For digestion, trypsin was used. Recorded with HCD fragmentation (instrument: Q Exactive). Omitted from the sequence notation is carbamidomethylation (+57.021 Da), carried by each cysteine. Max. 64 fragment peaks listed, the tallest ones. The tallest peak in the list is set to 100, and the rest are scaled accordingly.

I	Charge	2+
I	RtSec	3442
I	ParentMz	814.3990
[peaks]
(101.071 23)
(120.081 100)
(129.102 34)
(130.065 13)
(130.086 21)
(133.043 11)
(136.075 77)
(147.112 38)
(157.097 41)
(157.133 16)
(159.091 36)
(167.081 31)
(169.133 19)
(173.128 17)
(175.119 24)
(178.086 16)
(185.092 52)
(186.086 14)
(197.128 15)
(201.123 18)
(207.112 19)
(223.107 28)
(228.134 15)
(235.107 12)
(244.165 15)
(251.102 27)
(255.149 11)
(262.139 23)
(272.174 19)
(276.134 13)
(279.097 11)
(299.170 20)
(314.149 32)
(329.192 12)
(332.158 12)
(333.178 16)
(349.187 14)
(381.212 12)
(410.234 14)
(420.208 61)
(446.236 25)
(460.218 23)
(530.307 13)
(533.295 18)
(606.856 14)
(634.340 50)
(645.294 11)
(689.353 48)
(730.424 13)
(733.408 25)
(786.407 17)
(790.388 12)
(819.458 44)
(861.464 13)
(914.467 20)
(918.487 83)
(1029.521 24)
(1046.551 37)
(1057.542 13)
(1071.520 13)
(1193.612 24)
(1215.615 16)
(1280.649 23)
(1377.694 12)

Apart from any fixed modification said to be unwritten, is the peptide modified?
Negative.

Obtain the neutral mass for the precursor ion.
Subtract 1.00728 from the m/z and multiply the result by 2: 1626.783 Da.

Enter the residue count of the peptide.
Peptide length = 15 residues.

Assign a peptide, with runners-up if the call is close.
YSPSFQGQVTISADK
Confidence in the match: 99%
Next best: -

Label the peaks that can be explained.
y1 at 147.112, y2 at 262.139, y3 at 333.178, y4 at 420.208, y5 at 533.295, y6 at 634.340, y7 at 733.408, y8 at 861.464, y9 at 918.487, y10 at 1046.551, y11 at 1193.612, y12 at 1280.649, y13 at 1377.694, y13++ at 689.353, b2 at 251.102, y1-H2O at 129.102, y1-NH3 at 130.086, y10-NH3 at 1029.521, a2 at 223.107, int(SP-CO) at 157.097, int(SP-H2O) at 167.081, int(VT-CO) at 173.128, int(SP) at 185.092, int(QG) at 186.086, int(VT) at 201.123, int(SF-CO) at 207.112, int(QV) at 228.134, int(SF) at 235.107, int(FQ) at 276.134, int(PSF-H2O) at 314.149, int(PSF) at 332.158, int(PSFQ) at 460.218, int(PSFQGQ) at 645.294, Imm-Q at 101.071, Imm-F at 120.081, Imm-Y at 136.075